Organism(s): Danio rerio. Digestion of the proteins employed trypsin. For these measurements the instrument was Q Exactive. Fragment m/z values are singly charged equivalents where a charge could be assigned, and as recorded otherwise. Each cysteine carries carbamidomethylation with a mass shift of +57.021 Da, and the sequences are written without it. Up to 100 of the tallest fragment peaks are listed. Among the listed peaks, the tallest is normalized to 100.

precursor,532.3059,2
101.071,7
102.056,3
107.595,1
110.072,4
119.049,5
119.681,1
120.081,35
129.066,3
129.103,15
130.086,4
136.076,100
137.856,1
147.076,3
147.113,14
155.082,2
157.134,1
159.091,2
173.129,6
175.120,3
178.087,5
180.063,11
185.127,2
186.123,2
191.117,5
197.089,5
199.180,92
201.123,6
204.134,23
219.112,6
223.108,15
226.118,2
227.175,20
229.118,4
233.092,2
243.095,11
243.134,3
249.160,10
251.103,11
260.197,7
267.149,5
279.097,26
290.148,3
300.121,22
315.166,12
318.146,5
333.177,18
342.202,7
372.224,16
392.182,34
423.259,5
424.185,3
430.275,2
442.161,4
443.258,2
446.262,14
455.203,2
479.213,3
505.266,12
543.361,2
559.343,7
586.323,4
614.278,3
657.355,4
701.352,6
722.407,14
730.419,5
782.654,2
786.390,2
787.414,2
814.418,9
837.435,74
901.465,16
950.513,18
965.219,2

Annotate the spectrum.
y1+: 147.113
y2+: 204.134
y3+: 333.177
y4+: 446.262
y5+: 559.343
y6+: 722.407
y7+: 837.435
y8+: 950.513
b2+: 227.175
b3+: 342.202
b4+: 505.266
y1-H2O+: 129.103
y1-NH3+: 130.086
y2-H2O+: 186.123
y3-H2O+: 315.166
a2+: 199.180
internal-ID-CO: 201.123
internal-ID: 229.118
internal-LE: 243.134
internal-DY-CO: 251.103
internal-DY: 279.097
internal-IDY: 392.182
imm(E): 102.056
imm(Y): 136.076

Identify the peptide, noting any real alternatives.
  IIDYLLEGK: 0.99

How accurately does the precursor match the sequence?
theoretical_mz=532.3053; error=+1.1 ppm.

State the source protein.
Phosphodiesterase (pde6c, Q6P4P8), residues 316 to 324.

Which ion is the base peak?
What appears at m/z 136.076 is imm(Y), namely the immonium ion of tyrosine.